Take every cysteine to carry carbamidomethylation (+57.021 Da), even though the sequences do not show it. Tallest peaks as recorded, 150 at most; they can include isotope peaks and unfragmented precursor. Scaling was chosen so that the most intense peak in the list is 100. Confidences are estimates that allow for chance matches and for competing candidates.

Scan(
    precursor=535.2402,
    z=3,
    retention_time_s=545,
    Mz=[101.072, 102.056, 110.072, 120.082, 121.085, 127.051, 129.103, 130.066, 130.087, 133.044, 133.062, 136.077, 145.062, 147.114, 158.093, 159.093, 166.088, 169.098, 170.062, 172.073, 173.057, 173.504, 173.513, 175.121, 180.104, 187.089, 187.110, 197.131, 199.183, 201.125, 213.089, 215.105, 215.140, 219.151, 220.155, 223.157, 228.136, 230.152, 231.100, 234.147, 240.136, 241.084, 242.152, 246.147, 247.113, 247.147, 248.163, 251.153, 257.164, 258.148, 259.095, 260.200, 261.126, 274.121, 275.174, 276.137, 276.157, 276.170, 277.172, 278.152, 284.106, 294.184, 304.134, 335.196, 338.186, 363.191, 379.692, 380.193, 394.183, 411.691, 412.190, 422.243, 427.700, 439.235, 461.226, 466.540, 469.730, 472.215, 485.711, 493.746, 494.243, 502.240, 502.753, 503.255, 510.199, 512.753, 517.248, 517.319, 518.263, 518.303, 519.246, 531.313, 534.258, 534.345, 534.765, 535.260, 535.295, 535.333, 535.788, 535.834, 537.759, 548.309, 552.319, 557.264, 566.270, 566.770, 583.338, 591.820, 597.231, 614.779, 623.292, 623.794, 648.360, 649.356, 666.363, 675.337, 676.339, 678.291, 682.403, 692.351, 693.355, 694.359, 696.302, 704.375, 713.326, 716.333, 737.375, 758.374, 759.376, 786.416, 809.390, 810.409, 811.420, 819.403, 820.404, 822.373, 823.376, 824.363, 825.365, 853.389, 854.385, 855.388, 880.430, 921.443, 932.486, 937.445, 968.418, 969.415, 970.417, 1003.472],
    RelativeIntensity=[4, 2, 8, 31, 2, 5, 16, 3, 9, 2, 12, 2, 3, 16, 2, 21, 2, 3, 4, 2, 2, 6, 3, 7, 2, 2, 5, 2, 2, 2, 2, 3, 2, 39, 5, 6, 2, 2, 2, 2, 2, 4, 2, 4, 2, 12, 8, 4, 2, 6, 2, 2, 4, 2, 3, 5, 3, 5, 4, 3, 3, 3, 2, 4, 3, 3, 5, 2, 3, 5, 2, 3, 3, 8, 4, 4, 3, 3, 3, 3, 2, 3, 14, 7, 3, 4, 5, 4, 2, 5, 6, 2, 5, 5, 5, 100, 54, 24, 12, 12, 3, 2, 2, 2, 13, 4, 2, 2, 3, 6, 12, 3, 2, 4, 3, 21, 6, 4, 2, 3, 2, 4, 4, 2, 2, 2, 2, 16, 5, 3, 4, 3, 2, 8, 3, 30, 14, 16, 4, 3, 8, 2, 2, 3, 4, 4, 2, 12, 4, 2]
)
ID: GDWNGAGCHTNVSTK (near certain, 99%)
Modified residues: only the fixed ones
Calculated mass: 1602.6845 Da
Explained intensity: 14%
From protein: Glutamine synthetase (GLN1, P32288)
Taxon: Saccharomyces cerevisiae
Measured neutral mass: 1602.699 Da
Order not fixed by the main ion series: G1-D2, G7-C8, N11-V12
Peak annotations: 147.114 = y1 | 248.163 = y2 | 335.196 = y3 | 548.309 = y5 | 649.356 = y6 | 786.416 = y7 | 1003.472 = y9 | 502.240 = y9²⁺ | 537.759 = y10²⁺ | 566.270 = y11²⁺ | 623.292 = y12²⁺ | 716.333 = y13²⁺ | 173.057 = b2 | 129.103 = y1-H2O | 130.087 = y1-NH3 | 230.152 = y2-H2O | 557.264 = y11-H2O²⁺ | 614.779 = y12-NH3²⁺ | 145.062 = a2 | 110.072 = imm. H | 133.044 = imm. C(cam) | 566.770 = y11²⁺ 13C | 623.794 = y12²⁺ 13C

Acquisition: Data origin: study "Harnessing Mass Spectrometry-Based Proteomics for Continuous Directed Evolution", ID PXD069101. Sample: Saccharomyces cerevisiae. Yeast OrthoRep populations carrying the Arabidopsis methionine synthases AtMS1 or AtMS2 were continuously evolved under rising selenomethionine in methionine-free medium. Label-free untargeted proteomics compared evolved with unevolved (starter) populations of each enzyme to assess target enzyme abundance and host methionine metabolic adaptation. The sample: method: nano C18 LC, Orbitrap Fusion DDA, label-free. Proteins were proteolysed with trypsin. Note that fragmentation was by HCD.